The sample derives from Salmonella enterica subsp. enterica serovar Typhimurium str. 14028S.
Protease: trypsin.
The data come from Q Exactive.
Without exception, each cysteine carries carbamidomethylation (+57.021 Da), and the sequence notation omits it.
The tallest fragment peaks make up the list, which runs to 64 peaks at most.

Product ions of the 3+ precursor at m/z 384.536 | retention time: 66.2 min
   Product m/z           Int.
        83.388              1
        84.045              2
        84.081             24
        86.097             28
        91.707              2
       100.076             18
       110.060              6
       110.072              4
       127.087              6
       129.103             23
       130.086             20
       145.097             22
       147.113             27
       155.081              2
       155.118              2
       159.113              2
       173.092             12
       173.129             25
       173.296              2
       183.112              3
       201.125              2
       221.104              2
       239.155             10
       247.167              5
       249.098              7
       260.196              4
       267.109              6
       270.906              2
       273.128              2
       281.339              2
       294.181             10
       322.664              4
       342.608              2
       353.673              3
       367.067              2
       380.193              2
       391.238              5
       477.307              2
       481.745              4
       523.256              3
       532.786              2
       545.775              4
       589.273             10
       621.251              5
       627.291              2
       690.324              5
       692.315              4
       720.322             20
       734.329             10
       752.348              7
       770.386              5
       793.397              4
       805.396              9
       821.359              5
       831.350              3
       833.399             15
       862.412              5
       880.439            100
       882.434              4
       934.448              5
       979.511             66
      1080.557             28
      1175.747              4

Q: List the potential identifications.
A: ATVSMRDMLK
Confidence in the match: 99%

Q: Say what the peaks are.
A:
880.439: y7
979.511: y8
1080.557: y9
86.097: imm(L/I)
147.113: y1
173.129: int(TV-CO)
84.081: imm(K-NH3)
129.103: y1-H2O
145.097: a2
130.086: y1-NH3
173.092: b2
391.238: y3
260.196: y2
481.745: y8-NH3 2+
183.112: int(TV-H2O)
201.125: int(TV)
155.081: b2-H2O

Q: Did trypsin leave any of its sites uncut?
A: Cleavage did not occur after R6; the total is 1.

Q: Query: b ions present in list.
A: b2.